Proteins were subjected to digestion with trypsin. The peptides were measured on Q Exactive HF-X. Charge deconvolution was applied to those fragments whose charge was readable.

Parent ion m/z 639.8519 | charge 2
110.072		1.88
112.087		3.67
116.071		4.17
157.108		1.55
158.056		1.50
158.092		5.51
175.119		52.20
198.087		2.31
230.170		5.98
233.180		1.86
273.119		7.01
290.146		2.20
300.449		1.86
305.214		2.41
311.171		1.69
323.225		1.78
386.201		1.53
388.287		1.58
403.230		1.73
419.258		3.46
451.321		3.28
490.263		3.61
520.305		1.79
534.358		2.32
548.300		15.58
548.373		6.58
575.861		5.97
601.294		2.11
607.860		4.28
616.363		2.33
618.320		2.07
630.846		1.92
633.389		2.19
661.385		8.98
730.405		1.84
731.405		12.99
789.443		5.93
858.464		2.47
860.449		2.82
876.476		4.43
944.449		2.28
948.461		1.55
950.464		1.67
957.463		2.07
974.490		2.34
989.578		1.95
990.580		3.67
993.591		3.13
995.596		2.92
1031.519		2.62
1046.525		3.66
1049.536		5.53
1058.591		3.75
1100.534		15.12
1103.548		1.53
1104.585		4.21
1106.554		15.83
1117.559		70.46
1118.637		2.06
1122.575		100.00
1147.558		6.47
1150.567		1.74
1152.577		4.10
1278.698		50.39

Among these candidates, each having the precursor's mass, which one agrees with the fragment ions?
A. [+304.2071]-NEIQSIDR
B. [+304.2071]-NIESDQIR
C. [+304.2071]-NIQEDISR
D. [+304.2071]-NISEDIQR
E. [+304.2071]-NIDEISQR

Answer: A
Number of matched b and y ions: 13 for A, 6 for B, 6 for C, 4 for D and 4 for E.

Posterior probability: 99%
Fragment matches: 175.12 y1, 1278.70 precursor, 548.30 b2, 731.41 y6, 661.39 b3, 273.12 y2-NH3, 789.44 b4, 158.09 y1-NH3, 876.48 b5, 1104.59 b7, 112.09 imm(R-NH3), 490.26 y4, 419.26 b1, 860.45 y7, 858.46 b5-H2O, 305.21 intact tag, 290.15 y2, 633.39 a3, 601.29 y5-NH3, 618.32 y5, 630.85 precursor-H2O²⁺, 520.31 a2, 403.23 y3, 157.11 y1-H2O, 386.20 y3-NH3